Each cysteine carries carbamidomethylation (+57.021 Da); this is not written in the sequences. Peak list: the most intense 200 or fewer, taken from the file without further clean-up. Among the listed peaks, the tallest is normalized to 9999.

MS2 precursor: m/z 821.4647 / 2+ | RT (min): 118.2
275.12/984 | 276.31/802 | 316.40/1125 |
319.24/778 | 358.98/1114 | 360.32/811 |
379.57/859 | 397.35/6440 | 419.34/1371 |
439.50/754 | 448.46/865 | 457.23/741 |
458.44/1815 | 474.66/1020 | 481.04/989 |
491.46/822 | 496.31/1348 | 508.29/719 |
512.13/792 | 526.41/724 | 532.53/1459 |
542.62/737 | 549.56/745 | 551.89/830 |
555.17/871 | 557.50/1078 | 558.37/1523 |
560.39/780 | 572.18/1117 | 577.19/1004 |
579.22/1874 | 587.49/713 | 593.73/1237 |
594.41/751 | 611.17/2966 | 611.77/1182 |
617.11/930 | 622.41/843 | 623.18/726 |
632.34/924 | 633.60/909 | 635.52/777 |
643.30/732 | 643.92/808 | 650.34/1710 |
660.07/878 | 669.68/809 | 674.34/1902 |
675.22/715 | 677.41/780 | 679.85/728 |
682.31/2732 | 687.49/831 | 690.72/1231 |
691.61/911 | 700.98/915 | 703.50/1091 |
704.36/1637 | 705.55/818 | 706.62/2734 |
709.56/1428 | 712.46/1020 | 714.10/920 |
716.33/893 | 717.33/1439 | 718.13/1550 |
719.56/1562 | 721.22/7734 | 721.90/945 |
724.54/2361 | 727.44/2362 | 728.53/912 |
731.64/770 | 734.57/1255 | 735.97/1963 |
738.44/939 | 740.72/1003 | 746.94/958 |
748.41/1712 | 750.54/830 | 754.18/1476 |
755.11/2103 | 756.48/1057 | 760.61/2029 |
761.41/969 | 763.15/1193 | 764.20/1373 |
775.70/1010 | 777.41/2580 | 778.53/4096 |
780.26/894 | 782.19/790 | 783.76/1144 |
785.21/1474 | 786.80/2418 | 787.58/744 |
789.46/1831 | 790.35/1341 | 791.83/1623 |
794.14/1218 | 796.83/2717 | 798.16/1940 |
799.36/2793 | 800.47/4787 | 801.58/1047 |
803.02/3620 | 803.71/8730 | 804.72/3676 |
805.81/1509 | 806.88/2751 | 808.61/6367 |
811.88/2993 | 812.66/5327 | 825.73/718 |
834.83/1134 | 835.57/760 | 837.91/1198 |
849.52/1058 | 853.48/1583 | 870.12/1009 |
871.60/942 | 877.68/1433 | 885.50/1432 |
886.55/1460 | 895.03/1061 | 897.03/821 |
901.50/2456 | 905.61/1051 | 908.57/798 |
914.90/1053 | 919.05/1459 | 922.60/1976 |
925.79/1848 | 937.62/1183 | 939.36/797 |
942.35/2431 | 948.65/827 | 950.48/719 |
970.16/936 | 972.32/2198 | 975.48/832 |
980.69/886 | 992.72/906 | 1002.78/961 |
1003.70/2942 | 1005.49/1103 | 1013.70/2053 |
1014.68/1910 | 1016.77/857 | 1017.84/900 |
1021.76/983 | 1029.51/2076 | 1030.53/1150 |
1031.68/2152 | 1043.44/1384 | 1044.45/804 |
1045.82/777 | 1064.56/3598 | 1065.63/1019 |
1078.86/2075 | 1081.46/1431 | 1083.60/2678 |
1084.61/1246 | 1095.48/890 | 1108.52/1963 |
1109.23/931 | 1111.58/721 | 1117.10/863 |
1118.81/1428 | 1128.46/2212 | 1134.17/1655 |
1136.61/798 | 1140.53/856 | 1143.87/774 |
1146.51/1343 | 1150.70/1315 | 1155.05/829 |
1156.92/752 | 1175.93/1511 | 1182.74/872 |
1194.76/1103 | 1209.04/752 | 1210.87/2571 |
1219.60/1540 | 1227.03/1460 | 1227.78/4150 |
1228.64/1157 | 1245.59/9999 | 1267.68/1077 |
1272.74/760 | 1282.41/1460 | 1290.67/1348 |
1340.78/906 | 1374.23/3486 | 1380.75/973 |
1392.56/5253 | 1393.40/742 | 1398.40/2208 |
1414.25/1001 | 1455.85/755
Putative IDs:
1. DLSVYNLLLDVFPK[+6.0201] (99%)
Chemical formula: C72[13C]6H122N16O22 | Calculated monoisotopic mass: 1640.9121 Da | Precursor mass error: +1.7 ppm | Matched intensity: 16% | Taxon: Mus musculus | Order not fixed by the main ion series: D1-V4, P13-K14
Fragment matches: 397.35 is y3, 496.31 is y4, 611.17 is y5, 724.54 is y6, 950.48 is y8, 1064.56 is y9, 1227.78 is y10, 1146.51 is b10, 1245.59 is b11, 1392.56 is b12, 560.39 is b5-18, 674.34 is b6-18, 812.66 is p-18(2+), 1065.63 is y9 M+1, 1228.64 is y10 M+1, 1393.40 is b12 M+1

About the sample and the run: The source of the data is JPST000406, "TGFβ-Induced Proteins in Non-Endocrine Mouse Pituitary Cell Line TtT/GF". The sample originates from Mus musculus. Experimental condition: strain: TtT/GF; material: cultured cells; silac mix: vehicle (light) and TGFβ (heavy); fraction: fraction 2. Protein digestion was performed with trypsin. Spectra were acquired on LTQ Orbitrap. Fragments were measured at unit resolution, so match them within 0.5 m/z.